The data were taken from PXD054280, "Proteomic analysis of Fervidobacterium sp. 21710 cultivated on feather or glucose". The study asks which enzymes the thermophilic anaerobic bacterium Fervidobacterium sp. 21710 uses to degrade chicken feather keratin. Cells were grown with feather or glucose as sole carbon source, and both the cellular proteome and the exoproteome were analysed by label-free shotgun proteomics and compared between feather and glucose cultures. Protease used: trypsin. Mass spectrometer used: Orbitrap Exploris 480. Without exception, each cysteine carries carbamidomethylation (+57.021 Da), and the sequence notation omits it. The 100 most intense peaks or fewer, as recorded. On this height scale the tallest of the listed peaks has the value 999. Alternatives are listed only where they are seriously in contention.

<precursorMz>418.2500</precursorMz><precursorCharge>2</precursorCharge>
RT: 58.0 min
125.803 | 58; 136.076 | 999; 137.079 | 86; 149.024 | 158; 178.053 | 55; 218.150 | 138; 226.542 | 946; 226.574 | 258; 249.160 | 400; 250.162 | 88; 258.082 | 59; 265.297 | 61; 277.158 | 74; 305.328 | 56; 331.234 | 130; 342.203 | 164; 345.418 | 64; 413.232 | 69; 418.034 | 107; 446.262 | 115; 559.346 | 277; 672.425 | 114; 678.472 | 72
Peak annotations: y2 (218.150), y3 (331.234), y4 (446.262), y5 (559.346), y6 (672.425), b2 (277.158), a2 (249.160), LLD internal (342.203), imm. Y (136.076), imm. Y isotope (137.079), a2 isotope (250.162)
Rank 1: YLLDIAK (almost certain)
Modifications: none | Formula: C40H66N8O11 | Monoisotopic mass: 834.4851 Da | Mass error: +0.4 ppm | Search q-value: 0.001 | Precursor neutral mass: 834.485 Da | Order not shown by the fragments: A6-K7